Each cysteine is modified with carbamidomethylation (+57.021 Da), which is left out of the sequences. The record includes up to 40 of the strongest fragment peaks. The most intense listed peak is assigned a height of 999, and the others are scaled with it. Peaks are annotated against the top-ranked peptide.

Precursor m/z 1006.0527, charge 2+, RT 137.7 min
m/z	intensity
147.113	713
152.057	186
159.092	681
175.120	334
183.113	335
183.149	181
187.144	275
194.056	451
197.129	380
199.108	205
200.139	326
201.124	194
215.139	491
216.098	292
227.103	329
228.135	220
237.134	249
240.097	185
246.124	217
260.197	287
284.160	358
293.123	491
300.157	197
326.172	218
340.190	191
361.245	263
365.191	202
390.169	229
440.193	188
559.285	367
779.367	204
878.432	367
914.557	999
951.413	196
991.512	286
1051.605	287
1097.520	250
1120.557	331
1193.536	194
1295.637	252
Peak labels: y1 (147.113), y2 (260.197), y3 (361.245), y8 (914.557), y9 (1051.605), b2 (215.139), b12 (1295.637), b2-H2O (197.129), b3-H2O (284.160), a2 (187.144), internal PT (199.108), internal TN (216.098), imm(W) (159.092)
Plausible peptides:
- LTSWTNSGLHPTILETLK (0.90)
Mods: none
Chemical formula: C91H147N23O28
Precursor mass error: +6.1 ppm
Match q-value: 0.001
Source protein: DEAD-box ATP-dependent RNA helicase rde-12 (rde-12, P90897)
Organism: Caenorhabditis elegans
Observed mass: 2010.091 Da
Order not shown by the fragments: L1-T2, S3-L9, P11-T12, I13-E15

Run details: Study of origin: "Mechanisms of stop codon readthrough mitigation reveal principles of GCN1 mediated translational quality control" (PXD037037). The study covers Caenorhabditis elegans and Homo sapiens. Proteins were digested with trypsin. Instrument: Q Exactive HF; fragmentation: HCD.